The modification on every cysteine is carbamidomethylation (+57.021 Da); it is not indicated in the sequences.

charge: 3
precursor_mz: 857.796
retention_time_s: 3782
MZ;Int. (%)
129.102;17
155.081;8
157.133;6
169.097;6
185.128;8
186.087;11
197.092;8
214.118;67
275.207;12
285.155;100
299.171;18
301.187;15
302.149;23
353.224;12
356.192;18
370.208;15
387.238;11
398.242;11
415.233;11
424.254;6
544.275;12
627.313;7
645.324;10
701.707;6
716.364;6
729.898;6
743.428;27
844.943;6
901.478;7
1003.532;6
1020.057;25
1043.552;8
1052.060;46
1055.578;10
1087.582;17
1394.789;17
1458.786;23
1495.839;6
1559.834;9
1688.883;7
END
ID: VNAIAPGFIETPM[+15.9949]TEKLPEEIKK, 0.99
Theoretical neutral mass: 2570.3666 Da | Explained intensity: 88% | Protein: Ketoreductase domain-containing protein (Ferpe_0886, H9UBV5) | Species: Fervidobacterium pennivorans
Marked peaks: 129.102 = y1-H2O | 155.081 = int(PG) | 157.133 = int(AI-CO) | 169.097 = int(AP) | 185.128 = int(AI) | 186.087 = int(NA) | 197.092 = b2-NH3 | 214.118 = b2 | 275.207 = y2 | 285.155 = b3 | 299.171 = int(NAI) | 302.149 = int(PGF) | 370.208 = int(NAIA) | 398.242 = b4 | 415.233 = int(PGFI) | 544.275 = int(PGFIE) | 645.324 = int(PGFIET) | 716.364 = int(PM[+15.9949]TEKL) | 729.898 = y12^2 | 743.428 = y6 | 844.943 = y14^2 | 901.478 = y15^2 | 1003.532 = y17^2 | 1020.057 = y18-CH4SO^2 | 1043.552 = y18-NH3^2 | 1052.060 = y18^2 | 1055.578 = y19-CH4SO^2 | 1087.582 = y19^2 | 1394.789 = y12-CH4SO | 1458.786 = y12 | 1495.839 = y13-CH4SO | 1559.834 = y13 | 1688.883 = y14

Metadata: Sample species: Fervidobacterium pennivorans DSM 9078. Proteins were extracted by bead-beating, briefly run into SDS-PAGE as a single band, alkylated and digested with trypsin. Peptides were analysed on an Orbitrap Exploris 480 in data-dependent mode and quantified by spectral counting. Experimental condition: strain: DSM 9078; genome: CP003260. Proteolysis: trypsin. The measurements were made on Orbitrap Exploris 480.